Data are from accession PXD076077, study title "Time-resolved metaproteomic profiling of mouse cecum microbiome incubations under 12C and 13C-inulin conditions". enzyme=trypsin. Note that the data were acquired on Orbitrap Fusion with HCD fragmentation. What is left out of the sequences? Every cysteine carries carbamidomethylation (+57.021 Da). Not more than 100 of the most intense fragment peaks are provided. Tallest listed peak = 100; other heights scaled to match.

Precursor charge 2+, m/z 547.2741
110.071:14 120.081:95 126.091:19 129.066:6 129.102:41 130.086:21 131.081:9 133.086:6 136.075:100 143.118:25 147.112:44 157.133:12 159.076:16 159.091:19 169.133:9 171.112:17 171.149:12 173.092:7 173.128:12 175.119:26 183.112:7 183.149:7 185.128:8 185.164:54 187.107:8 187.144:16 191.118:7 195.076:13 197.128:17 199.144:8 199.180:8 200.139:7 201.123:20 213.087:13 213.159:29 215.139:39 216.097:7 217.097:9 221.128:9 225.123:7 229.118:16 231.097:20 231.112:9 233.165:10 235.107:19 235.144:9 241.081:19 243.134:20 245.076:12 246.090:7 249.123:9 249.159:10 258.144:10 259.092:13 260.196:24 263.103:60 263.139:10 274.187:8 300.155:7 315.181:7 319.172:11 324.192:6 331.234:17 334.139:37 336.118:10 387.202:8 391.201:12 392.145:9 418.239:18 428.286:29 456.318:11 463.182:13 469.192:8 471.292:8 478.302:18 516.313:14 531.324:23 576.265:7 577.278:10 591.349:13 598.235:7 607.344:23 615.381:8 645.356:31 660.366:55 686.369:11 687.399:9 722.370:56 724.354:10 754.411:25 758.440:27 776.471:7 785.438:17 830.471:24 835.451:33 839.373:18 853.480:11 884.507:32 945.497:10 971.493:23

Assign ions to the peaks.
y1 at 147.112 | y2 at 260.196 | y3 at 331.234 | y4 at 478.302 | y5 at 607.344 | y6 at 722.370 | y7 at 835.451 | b2 at 259.092 | y1-H2O at 129.102 | y1-NH3 at 130.086 | b2-H2O at 241.081 | b4-H2O at 469.192 | b5-H2O at 598.235 | a2 at 231.097 | int DEF at 392.145 | int DEFA at 463.182 | immonium F at 120.081

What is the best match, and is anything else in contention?
1. EELDEFALK: 99%

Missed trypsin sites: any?
No missed cleavages.